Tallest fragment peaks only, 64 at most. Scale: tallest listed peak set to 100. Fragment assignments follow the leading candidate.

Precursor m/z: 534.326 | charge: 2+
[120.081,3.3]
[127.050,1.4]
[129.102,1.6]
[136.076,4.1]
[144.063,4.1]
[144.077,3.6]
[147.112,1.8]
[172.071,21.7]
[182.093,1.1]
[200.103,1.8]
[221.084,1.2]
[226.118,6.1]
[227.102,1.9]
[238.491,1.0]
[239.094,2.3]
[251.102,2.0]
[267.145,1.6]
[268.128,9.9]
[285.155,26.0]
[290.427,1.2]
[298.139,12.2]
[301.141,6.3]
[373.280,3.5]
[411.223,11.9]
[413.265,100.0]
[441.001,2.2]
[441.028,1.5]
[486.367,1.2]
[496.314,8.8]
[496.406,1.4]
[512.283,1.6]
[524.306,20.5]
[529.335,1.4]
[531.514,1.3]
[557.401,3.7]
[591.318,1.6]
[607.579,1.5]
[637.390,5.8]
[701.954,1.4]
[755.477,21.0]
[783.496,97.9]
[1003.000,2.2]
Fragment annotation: y1 = 147.112, y3 = 373.280, y4 = 486.367, y5 = 557.401, y7 = 783.496, b2 = 172.071, b3 = 285.155, y1-H2O = 129.102, b3-H2O = 267.145, b3-NH3 = 268.128, a2 = 144.077, internal PE = 227.102, internal PEA = 298.139, internal LPEA = 411.223, internal PEAIL = 524.306, internal PEAILI = 637.390
ID: NGLPEAILIK
Certainty: very high, 99%
PTMs: none; Explained intensity: 55%; Bond coverage: 6 of 9; Stretches of unproven order: N1-G2, P4-E5

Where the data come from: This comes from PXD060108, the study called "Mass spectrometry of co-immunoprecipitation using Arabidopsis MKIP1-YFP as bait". Material from Arabidopsis thaliana was analysed. Experimental condition: strain: Col-0; extract: anti-YFP co-immunoprecipitate. The peptides come from proteins digested with trypsin. The instrument was Q Exactive. Fragment peaks have been charge-reduced to 1+ wherever their charge could be determined.